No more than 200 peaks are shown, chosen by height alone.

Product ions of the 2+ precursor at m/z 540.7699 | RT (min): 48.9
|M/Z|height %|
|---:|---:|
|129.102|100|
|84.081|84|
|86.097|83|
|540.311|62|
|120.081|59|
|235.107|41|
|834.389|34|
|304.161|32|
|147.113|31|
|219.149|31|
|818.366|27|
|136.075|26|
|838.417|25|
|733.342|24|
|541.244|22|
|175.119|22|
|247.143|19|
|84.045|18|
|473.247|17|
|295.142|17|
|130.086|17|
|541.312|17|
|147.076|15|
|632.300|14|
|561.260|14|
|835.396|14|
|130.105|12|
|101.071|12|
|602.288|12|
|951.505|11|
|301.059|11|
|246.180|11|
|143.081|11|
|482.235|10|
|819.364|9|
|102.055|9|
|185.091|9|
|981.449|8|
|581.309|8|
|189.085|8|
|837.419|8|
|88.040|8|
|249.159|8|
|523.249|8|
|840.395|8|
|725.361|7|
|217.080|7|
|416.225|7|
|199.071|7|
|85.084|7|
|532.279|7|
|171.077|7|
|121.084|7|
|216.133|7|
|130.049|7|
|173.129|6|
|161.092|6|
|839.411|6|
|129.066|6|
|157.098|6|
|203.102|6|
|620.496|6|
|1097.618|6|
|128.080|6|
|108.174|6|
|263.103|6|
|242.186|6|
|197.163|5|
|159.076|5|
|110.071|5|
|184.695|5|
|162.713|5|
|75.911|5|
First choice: VFTTAAADER
Conf.: high, 99%
PTMs: none
Elemental formula: C46H73N13O17
Error: +0.5 ppm
Matched intensity: 27%
Bonds covered: 7 of 9
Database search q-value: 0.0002
Observed mass: 1079.525 Da
Order taken from the database: A6-D8
Matched peaks: 84.045 immonium E-H2O, 88.040 immonium D, 102.055 immonium E, 120.081 immonium F, 121.084 immonium F isotope, 175.119 y1, 219.149 a2, 247.143 b2, 304.161 y2, 482.235 y9-H2O++, 561.260 y5, 632.300 y6, 733.342 y7, 834.389 y8, 835.396 y8 isotope, 981.449 y9

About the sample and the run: The sample was taken from Arabidopsis thaliana. Sample details: material: seedlings; time: 8 days growth, 6 h biotin labelling; medium: liquid medium; extract: streptavidin-purified biotinylated proteins, on-bead trypsin digest. The peptides result from digestion with trypsin. The instrument was Q Exactive Plus.